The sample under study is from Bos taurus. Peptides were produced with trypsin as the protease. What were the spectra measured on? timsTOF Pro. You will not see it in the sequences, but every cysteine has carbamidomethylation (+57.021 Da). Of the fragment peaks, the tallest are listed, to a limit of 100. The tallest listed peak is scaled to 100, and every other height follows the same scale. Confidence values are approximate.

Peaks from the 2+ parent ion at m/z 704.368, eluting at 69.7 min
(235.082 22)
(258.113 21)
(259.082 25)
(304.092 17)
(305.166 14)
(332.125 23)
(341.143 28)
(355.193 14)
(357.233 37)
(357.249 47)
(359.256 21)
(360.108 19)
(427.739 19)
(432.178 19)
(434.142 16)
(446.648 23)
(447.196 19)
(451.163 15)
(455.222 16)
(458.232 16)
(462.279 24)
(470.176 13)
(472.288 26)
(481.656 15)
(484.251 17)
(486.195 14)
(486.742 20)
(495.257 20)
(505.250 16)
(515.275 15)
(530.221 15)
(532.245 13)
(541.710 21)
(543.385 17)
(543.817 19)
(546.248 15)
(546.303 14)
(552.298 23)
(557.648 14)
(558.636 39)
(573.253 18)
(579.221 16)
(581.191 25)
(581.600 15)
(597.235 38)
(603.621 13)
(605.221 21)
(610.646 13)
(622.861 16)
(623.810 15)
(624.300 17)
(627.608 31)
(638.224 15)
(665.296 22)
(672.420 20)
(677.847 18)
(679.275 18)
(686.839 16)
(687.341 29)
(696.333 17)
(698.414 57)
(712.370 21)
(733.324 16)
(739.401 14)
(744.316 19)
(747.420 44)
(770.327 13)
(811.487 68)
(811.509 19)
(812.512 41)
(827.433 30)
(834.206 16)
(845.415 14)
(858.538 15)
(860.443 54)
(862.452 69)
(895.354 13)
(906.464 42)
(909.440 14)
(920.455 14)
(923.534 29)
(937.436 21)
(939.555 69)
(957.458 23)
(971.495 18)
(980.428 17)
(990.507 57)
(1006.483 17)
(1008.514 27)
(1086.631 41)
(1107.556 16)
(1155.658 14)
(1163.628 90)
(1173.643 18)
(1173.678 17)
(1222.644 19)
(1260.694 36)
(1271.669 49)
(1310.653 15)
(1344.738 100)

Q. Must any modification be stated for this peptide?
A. Yes, it is modified: oxidation on M1.

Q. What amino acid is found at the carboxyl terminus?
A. It is lysine (K).

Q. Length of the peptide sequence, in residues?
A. A total of 12 residues.

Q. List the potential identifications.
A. M(+15.99)SSFQLNLNPLK 99%

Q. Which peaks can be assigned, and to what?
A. 357.249 (y3) | 698.414 (y6) | 811.509 (y7) | 939.555 (y8) | 1086.631 (y9) | 543.817 (y9 2+) | 1173.678 (y10) | 1260.694 (y11) | 597.235 (b5) | 937.436 (b8) | 1155.658 (y10-H2O) | 304.092 (b3-H2O) | 451.163 (b4-H2O) | 579.221 (b5-H2O)

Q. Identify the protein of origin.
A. Synaptophysin like 1 (SYPL1, A0A3S5ZPC1), residues 60 to 71.

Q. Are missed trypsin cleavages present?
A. Zero.